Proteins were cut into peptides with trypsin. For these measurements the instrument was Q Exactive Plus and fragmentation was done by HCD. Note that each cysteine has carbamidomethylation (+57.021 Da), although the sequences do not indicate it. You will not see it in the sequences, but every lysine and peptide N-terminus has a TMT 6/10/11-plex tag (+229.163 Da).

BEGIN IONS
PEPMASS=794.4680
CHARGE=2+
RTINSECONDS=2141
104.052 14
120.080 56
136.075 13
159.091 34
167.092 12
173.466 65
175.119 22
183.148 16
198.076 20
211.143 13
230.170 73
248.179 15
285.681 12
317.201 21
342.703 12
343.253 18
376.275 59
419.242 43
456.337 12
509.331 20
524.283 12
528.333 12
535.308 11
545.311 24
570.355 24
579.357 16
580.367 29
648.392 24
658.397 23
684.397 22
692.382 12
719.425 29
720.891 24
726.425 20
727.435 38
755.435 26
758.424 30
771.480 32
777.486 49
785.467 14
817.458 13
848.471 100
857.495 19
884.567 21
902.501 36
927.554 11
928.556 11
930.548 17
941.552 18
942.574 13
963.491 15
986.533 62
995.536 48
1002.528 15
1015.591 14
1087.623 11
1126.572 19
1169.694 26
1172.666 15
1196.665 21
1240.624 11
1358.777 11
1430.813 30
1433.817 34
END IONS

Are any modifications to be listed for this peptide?
No.

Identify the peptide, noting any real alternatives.
SVELLLGLDMLR 99%

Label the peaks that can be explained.
  175.119 y1
  419.242 y3
  817.458 y7
  930.548 y8
  1172.666 y10
  317.201 b1
  545.311 b3
  658.397 b4
  771.480 b5
  884.567 b6
  1169.694 b9
  785.467 prec-H2O^2
  104.052 imm. M
  230.170 intact tag

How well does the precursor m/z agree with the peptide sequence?
Referenced to the computed m/z of 794.4707, the error is -3.4 ppm.